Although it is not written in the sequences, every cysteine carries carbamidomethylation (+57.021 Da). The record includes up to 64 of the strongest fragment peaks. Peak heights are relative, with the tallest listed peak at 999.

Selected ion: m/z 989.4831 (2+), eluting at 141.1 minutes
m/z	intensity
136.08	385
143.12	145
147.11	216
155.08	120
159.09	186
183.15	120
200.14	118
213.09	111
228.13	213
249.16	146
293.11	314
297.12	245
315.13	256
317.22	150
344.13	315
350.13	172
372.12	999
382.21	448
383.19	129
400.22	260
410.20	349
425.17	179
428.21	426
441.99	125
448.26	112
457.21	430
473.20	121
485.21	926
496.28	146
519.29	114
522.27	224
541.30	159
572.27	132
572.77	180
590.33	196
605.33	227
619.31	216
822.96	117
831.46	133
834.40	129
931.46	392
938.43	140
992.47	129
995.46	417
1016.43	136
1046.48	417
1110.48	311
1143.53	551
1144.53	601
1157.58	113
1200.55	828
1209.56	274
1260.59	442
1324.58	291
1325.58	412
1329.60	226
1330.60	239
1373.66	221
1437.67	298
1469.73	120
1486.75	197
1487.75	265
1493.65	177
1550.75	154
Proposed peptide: EAGGILLDVDGGPFDLM(+15.99)SR [99%]
Modifications: oxidation on M17; Formula: C85H136N22O30S; Calculated monoisotopic mass: 1976.9513 Da; Error: +0.2 ppm; Bonds covered: 9 of 18; From protein: Inositol-1-monophosphatase (LOC115570187, A0A671WGG2); Protein positions: 233-251; Residues the ladder does not order: E1-G4, G12-D15, L16-R19
Peak annotations: 228.13 GGI internal, 297.12 b4-18, 315.13 b4, 400.22 a5, 410.20 b5-18, 428.21 b5, 522.27 y4, 541.30 b6, 931.46 y9-64, 938.43 y8, 995.46 y9, 1046.48 y10-64, 1110.48 y10, 1209.56 y11, 1260.59 y12-64, 1324.58 y12, 1325.58 y12 isotope, 1373.66 y13-64, 1437.67 y13, 1486.75 y14-64, 1487.75 y14-64 isotope, 1550.75 y14

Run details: Sample species: Sparus aurata. Experimental condition: material: skin mucus; treatment: hypoxia. Protease used: trypsin. Instrument | Q Exactive.